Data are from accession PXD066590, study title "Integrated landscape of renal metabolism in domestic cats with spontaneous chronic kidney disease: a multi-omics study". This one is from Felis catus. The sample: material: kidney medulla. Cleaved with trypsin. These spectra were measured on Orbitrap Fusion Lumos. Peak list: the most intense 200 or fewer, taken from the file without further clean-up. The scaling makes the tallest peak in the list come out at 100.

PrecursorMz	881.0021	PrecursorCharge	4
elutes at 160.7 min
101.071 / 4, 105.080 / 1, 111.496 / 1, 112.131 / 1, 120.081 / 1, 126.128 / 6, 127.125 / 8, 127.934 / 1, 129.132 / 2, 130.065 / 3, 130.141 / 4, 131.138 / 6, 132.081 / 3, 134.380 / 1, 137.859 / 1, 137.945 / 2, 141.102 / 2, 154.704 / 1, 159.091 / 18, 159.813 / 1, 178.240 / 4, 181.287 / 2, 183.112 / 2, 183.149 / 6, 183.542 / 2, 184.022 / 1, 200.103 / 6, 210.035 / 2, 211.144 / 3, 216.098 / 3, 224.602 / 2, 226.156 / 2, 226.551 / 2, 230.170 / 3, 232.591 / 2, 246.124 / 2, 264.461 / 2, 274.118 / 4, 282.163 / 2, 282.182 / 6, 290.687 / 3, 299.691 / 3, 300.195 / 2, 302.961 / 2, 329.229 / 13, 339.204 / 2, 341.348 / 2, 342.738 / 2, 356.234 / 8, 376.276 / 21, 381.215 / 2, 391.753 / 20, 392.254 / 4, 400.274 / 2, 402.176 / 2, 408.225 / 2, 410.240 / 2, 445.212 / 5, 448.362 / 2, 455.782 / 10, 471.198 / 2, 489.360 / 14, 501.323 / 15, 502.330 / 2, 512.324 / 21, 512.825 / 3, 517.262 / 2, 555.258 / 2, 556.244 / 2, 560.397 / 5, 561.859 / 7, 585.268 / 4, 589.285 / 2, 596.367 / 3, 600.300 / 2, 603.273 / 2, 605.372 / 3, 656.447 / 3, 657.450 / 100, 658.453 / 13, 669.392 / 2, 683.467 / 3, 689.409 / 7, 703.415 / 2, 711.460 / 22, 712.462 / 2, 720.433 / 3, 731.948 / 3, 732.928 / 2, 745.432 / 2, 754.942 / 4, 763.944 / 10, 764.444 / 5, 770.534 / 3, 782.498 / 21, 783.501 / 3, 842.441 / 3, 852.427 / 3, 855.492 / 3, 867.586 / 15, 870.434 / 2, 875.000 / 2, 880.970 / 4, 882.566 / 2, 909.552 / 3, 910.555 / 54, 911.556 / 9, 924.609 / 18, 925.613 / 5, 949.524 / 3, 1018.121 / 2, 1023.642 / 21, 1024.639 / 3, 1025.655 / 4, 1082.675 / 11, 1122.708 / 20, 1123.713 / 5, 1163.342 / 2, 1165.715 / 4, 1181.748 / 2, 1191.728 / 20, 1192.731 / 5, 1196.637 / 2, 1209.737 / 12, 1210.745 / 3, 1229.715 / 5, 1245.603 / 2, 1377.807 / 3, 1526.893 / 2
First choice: (tmt)-GLTPLAQIVSWSQVGVEPSIM(ox)GTGPIPAIK(tmt)
Posterior probability: 99%
Share of listed intensity explained: 73% | Protein match: Acetyl-CoA acetyltransferase 2 (HMGCLL1, A0ABI7Z4M2) | Protein positions: 392-421 | Species: Felis catus | Measured neutral mass: 3519.979 Da
Peak identities: 376.28 -> y1, 489.36 -> y2, 560.40 -> y3, 657.45 -> y4, 329.23 -> y4^2+, 770.53 -> y5, 867.59 -> y6, 924.61 -> y7, 1025.66 -> y8, 1082.68 -> y9, 1229.72 -> y10, 1526.89 -> y13, 763.94 -> y13^2+, 400.27 -> b2, 501.32 -> b3, 711.46 -> b5, 782.50 -> b6, 910.56 -> b7, 1023.64 -> b8, 1122.71 -> b9, 1209.74 -> b10, 1165.72 -> y10-64, 731.95 -> y13-64^2+, 754.94 -> y13-18^2+, 1191.73 -> b10-18, 1377.81 -> b11-18, 683.47 -> a5, 882.57 -> a7, 1181.75 -> a10, 183.15 -> int(PL-28), 200.10 -> int(AQ), 211.14 -> int(PL), 216.10 -> int(SQ), 246.12 -> int(SW-28), 274.12 -> int(SW), 282.18 -> int(PLA), 300.20 -> int(IVS), 402.18 -> int(WSQ), 410.24 -> int(PLAQ), 445.21 -> int(PSIM(ox)), 101.07 -> imm(Q), 159.09 -> imm(W), 230.17 -> whole tag, 126.13 -> reporter, 127.13 -> reporter, 129.13 -> reporter, 130.14 -> reporter, 131.14 -> reporter, 502.33 -> b3 M+1, 658.45 -> y4 M+1, 712.46 -> b5 M+1, 764.44 -> y13^2+ M+1, 783.50 -> b6 M+1, 911.56 -> b7 M+1, 925.61 -> y7 M+1, 1024.64 -> b8 M+1, 1123.71 -> b9 M+1, 1192.73 -> b10-18 M+1, 1210.75 -> b10 M+1